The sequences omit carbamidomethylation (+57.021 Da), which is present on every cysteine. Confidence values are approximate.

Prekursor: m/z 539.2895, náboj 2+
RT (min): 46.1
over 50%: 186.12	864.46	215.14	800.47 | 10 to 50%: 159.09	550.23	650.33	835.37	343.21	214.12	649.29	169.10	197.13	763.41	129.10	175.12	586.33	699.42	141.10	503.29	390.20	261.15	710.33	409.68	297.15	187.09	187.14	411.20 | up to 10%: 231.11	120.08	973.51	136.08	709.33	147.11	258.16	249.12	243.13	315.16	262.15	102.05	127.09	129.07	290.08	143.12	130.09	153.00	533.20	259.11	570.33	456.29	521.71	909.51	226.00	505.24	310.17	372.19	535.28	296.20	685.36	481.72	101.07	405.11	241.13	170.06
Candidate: NVTIM(ox)LQSR
How sure: 0.99
Lower-ranked matches: nothing close
PTMs: oxidation on M5
Elemental formula: C44H80N14O15S
Calculated monoisotopic mass: 1076.5648 Da
Mass error: -0.4 ppm
Share of listed intensity explained: 36%
Bonds covered: 7 of 8
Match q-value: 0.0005
Source protein: 26S proteasome non-ATPase regulatory subunit 1 homolog (AXG93_2458s1040, A0A176VH78)
Location: 850-858
Marked peaks: 186.12 = a2, 864.46 = y7, 650.33 = y5, 214.12 = b2, 763.41 = y6, 175.12 = y1, 586.33 = y5-CH4SO, 699.42 = y6-CH4SO, 503.29 = y4, 390.20 = y3, 297.15 = b3-H2O, 315.16 = b3, 262.15 = y2, 101.07 = imm(Q)

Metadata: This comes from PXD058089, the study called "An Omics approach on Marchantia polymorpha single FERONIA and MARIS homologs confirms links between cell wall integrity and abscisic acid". The material is from Marchantia polymorpha. Conditions of this sample: run type: fraction series; material: thallus with rhizoids; pooled conditions: Tak-1, Tak-2, Mpfer-1, Mpmri-1; extract: strong cation exchange fractionation; fraction: SCX fraction 5. Proteins were subjected to digestion with trypsin. Spectra were acquired by HCD fragmentation; the instrument was Q Exactive Plus.